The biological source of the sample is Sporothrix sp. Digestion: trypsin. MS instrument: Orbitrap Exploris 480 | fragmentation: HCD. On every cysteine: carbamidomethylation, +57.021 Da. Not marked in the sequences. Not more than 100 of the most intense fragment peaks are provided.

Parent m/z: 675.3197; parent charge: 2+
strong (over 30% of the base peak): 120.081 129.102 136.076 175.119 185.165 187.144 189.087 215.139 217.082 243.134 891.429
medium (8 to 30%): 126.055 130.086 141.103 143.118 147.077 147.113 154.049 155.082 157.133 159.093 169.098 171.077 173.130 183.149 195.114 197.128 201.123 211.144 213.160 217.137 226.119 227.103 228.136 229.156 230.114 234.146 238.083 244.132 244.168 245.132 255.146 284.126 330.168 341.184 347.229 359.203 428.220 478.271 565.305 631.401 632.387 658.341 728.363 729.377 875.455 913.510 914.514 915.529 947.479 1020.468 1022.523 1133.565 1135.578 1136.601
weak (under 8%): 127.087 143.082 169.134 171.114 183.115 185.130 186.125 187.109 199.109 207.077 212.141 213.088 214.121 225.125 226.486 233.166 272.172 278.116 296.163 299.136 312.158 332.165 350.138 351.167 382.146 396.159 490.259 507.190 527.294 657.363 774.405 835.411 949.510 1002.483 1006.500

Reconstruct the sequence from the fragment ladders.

The uncharged mass of the precursor at m/z 675.3197 (2+) is 1348.625 Da.

y ladder (C-terminus first), start = water + proton (19.018):
y1 147.113: +128.095 = K
y2 234.146: +87.033 = S
y3 347.229: +113.083 = L/I
y4 478.271: +131.042 = M
y5 565.305: +87.034 = S
y6 728.363: +163.058 = Y
y7 891.429: +163.066 = Y
y8 1020.468: +129.039 = E
y9 1133.565: +113.097 = L/I
Delta (MH+ - last y): 216.07 = a gap that fits D + T, or E + S (order open)

We read the b series from the N-terminus, starting from a proton (1.007):
b2 217.082: +216.075 = a gap that fits D + T, or E + S (order open)
b3 330.168: +113.086 = L/I

Sequence with mass gaps: {216.075}LEYYSMLSK. Each L may be isoleucine.

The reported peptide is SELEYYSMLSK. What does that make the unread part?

Gap 216.075 -> SE (216.075)
Total: 1348.622 Da calculated, 1348.625 Da from the precursor.

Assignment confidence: confident
Peak labels: 147.113 y1 | 234.146 y2 | 347.229 y3 | 478.271 y4 | 565.305 y5 | 728.363 y6 | 891.429 y7 | 1020.468 y8 | 1133.565 y9 | 217.082 b2 | 330.168 b3 | 129.102 y1-H2O | 130.086 y1-NH3 | 312.158 b3-H2O | 189.087 a2 | 332.165 int. SML | 382.146 int. YSM | 136.076 Imm-Y